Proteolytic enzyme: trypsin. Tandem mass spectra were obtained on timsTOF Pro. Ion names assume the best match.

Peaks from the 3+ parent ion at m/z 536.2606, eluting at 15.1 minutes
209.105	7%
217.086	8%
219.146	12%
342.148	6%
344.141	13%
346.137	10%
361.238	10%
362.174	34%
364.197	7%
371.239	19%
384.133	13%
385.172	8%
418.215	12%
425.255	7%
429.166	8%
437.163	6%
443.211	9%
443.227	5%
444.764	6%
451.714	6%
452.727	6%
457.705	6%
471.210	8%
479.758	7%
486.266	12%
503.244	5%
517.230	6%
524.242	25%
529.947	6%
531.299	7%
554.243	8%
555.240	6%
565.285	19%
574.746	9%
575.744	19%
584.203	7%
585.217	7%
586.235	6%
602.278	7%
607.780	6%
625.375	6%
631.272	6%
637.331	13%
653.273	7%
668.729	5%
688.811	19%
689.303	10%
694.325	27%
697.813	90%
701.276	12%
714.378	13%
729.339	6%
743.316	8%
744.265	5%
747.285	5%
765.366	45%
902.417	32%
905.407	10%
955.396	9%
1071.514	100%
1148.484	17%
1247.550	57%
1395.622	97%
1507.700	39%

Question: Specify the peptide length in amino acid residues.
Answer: 14 amino acid residues.

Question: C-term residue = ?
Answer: Lysine, K.

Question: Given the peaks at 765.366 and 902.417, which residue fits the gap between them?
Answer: A difference of 137.051 is observed; it matches histidine (H), residue mass 137.059.

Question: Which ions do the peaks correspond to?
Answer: 565.285 = y(5), 694.325 = y(6) +E, 765.366 = y(7) +A, 902.417 = y(8) +H, 451.714 = y(8)^2, 517.230 = y(9)^2 +M, 1148.484 = y(10) +D, 574.746 = y(10)^2, 1247.550 = y(11) +V, 697.813 = y(12)^2 +F, 1507.700 = y(13) +I, 688.811 = y(12)-H2O^2, 689.303 = y(12)-NH3^2, 384.133 = int(DMH)

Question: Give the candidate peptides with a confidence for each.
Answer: VIFVDMHAETTSEK
ID confidence: very high, 99%